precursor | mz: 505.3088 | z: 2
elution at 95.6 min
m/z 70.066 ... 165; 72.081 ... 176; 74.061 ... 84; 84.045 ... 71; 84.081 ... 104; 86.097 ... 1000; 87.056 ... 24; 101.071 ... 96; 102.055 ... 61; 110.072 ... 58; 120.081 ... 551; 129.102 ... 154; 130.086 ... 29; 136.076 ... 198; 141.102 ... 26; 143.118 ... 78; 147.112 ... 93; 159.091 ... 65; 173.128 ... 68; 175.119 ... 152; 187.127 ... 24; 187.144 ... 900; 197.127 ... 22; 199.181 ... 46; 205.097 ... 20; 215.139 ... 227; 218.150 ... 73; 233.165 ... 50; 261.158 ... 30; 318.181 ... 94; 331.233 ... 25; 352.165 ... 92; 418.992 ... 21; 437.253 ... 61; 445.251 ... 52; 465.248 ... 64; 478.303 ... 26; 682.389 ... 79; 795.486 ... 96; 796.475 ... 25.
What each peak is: 147.112 y1 +K, 218.150 y2 +A, 331.233 y3 +L, 478.303 y4 +F, 682.389 y6 +GF, 215.139 b2 +TL, 129.102 y1-H2O, 130.086 y1-NH3, 197.127 b2-H2O, 74.061 a1, 187.144 a2, 205.097 int(GF), 233.165 int(FL-CO), 261.158 int(FL), 318.181 int(LGF), 352.165 int(GFF), 465.248 int(LGFF), 84.081 K-NH3 immonium, 86.097 L/I immonium, 120.081 F immonium
Candidate peptides:
- TLLGFFLAK: confident, 99%
Modifications: none
Chemical formula: C51H80N10O11
Precursor mass error: +2.2 ppm
Intensity explained: 70%
Bond coverage: 6 of 8
Organism: Homo sapiens
Residues the ladder does not order: T1-L2, G4-F5

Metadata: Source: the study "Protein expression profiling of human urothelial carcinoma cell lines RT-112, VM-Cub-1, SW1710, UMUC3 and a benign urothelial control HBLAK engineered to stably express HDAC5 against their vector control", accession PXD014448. The sample was obtained from Homo sapiens. Peptides were generated by digestion with trypsin. Fragmentation: HCD; instrument: Q Exactive.